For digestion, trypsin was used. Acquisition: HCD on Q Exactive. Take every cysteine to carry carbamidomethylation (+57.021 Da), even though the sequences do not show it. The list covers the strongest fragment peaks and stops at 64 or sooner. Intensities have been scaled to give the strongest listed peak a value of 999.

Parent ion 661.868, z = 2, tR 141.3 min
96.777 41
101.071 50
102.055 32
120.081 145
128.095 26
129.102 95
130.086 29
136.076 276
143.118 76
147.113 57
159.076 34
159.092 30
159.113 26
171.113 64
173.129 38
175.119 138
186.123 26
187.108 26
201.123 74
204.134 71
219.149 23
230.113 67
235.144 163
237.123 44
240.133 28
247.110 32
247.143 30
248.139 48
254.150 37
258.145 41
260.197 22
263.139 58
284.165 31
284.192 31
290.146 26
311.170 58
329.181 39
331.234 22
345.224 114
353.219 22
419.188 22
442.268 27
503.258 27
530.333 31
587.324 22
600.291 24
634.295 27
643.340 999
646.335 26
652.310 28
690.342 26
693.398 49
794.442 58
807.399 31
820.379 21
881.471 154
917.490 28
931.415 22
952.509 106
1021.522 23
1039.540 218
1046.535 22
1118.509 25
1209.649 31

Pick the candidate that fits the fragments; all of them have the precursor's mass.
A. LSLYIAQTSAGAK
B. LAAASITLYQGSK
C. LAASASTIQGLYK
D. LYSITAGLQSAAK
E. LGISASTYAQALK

The answer is LGISASTYAQALK, option E. Matched b and y ions per candidate: 3 for A, 2 for B, 2 for C, 2 for D and 13 for E.

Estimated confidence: 0.99
Ions assigned:
136.08: Imm-Y
1039.54: y10
881.47: y8
952.51: y9
129.10: y1-H2O
143.12: a2
171.11: b2
794.44: y7
147.11: y1
101.07: Imm-Q
693.40: y6
258.15: internal GIS
329.18: internal GISA
284.19: b3
530.33: y5
1209.65: y12
130.09: y1-NH3
240.13: internal GIS-H2O
442.27: b5
1021.52: y10-H2O
353.22: b4-H2O
331.23: y3
260.20: y2